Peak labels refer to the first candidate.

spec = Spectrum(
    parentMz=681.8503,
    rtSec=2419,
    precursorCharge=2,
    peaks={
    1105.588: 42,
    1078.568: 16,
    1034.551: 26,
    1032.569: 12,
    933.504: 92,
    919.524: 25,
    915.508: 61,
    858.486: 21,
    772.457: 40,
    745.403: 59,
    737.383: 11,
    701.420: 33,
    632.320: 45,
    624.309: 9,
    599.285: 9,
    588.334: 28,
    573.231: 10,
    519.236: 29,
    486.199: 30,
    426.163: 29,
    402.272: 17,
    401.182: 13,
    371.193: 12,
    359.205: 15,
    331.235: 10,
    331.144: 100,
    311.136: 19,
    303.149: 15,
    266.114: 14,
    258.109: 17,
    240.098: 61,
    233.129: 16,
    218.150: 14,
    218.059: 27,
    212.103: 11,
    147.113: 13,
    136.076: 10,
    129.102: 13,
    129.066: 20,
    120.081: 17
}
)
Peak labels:
147.113,y1 +K
218.150,y2 +A
331.235,y3 +L
402.272,y4 +A
588.334,y5 +E(cam)
701.420,y6 +L
772.457,y7 +A
919.524,y8 +F
1034.551,y9 +D
1105.588,y10 +A
258.109,b2 +EQ
129.102,y1-H2O
240.098,b2-H2O
311.136,b3-H2O
426.163,b4-H2O
573.231,b5-H2O
371.193,int(ALE(cam))
120.081,Imm-F
What it could be:
* EQADFALE(cam)ALAK - uncertain
* EQADFAIE(cam)ALAK - uncertain

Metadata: The sample material stems from Homo sapiens. Sample details: strain: HEK-293T; material: cells; genotype: Flag empty vector; treatment: anti-Flag immunoprecipitation; time: 48 h after transfection; extract: Flag M2-agarose pull-down, SDS-PAGE. Protein cleavage by trypsin. How were the spectra acquired? On Orbitrap Fusion Lumos, using HCD.